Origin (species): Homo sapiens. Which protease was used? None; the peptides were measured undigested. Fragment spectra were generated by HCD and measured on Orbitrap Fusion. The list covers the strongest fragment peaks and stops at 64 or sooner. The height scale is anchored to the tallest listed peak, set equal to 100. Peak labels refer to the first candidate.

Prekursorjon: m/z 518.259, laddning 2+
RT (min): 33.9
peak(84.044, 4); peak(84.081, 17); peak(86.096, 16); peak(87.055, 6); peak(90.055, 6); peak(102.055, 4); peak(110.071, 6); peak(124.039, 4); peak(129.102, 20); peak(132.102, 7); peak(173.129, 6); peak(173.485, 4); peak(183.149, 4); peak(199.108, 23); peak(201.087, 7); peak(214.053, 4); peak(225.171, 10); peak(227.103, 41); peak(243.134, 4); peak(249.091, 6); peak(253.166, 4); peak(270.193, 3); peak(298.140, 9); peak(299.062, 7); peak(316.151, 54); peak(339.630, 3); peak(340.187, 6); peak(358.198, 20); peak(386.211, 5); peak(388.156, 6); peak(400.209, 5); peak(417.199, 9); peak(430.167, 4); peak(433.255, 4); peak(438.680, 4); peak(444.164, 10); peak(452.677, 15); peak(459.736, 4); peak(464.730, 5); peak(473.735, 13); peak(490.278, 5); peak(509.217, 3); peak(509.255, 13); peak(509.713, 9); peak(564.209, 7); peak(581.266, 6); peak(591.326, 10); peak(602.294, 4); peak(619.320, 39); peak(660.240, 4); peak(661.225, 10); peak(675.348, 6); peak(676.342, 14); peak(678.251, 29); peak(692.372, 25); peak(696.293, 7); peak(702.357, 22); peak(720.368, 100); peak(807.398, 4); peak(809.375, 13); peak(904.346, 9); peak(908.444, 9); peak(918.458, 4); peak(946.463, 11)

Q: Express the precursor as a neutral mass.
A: From (m/z − 1.00728) × 2 we get 1034.503 Da.

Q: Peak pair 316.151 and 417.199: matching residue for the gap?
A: For a gap of 101.048, the match is threonine (T), with residue mass 101.048.

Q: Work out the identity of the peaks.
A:
m/z 90.055: y1+
m/z 316.151: y3+
m/z 417.199: y4+
m/z 270.193: b2+
m/z 433.255: b3+
m/z 490.278: b4+
m/z 619.320: b5+
m/z 720.368: b6+
m/z 946.463: b8+
m/z 473.735: b8++
m/z 201.087: y2-H2O+
m/z 298.140: y3-H2O+
m/z 253.166: b2-NH3+
m/z 602.294: b5-NH3+
m/z 702.357: b6-H2O+
m/z 400.209: b7-H2O++
m/z 464.730: b8-H2O++
m/z 591.326: a5+
m/z 692.372: a6+
m/z 509.255: prec-H2O++
m/z 199.108: internal-TP
m/z 227.103: internal-PE
m/z 84.044: imm. E-H2O
m/z 86.096: imm. L/I
m/z 102.055: imm. E

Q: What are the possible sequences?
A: RIYGETPEA
Est. probability: 0.99
Probable co-eluting peptide: TM[+15.9949]SNNNPEL/2 at m/z 518.23, with y1+ 132.102, b2+ 249.091, y3+ 358.198, b5+ 564.209, b6+ 678.251, b8+ 904.346